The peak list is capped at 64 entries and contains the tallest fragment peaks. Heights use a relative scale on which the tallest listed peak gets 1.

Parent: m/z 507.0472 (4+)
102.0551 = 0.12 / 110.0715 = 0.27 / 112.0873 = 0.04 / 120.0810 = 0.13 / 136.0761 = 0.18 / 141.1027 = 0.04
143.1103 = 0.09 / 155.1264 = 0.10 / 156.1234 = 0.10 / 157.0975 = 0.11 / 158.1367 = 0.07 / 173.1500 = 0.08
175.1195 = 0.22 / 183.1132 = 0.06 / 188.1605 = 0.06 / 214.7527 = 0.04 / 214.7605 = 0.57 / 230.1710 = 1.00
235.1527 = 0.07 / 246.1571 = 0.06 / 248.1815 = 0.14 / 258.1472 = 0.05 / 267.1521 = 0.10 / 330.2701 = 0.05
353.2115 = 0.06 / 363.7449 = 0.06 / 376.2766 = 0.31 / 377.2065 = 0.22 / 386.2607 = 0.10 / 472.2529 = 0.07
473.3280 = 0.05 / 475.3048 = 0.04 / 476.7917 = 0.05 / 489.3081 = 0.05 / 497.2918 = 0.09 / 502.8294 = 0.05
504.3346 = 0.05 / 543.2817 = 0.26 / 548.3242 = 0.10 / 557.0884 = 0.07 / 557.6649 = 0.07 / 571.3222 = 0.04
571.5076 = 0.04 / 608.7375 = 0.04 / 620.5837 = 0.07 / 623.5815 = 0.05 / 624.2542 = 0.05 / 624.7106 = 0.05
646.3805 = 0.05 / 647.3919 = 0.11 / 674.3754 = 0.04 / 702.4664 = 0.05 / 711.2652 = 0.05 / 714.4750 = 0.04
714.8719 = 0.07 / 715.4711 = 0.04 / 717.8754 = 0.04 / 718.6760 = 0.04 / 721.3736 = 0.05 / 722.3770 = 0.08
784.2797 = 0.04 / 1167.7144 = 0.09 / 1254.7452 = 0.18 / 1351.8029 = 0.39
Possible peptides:
1. [TMT6plex]-M[Oxidation]PSLPSYK[TMT6plex]VGDK[TMT6plex], 99%
Calculated monoisotopic mass: 2024.1585 Da
Explained intensity: 44%
Backbone bonds with an ion: 9 of 11
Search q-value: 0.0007
Protein match: Transketolase (TKT, P29401)
Position in protein: 303-314
Taxon: Homo sapiens
Explained peaks: 376.2766 is y1, 246.1571 is y2++, 548.3242 is y3, 647.3919 is y4, 502.8294 is y5++, 1167.7144 is y6, 1254.7452 is y7, 1351.8029 is y8, 377.2065 is b1, 674.3754 is b4, 497.2918 is b3-CH4SO, 543.2817 is b3-H2O, 646.3805 is a4, 136.0761 is Y immonium, 230.1710 is tag ion

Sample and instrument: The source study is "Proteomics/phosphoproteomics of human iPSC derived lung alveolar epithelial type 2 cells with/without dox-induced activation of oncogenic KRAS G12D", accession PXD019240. The origin of the sample is Homo sapiens. Proteins were cut into peptides with trypsin. Run on Q Exactive HF-X. Processing: isotope clusters collapsed and converted to charge 1; other peaks left as measured.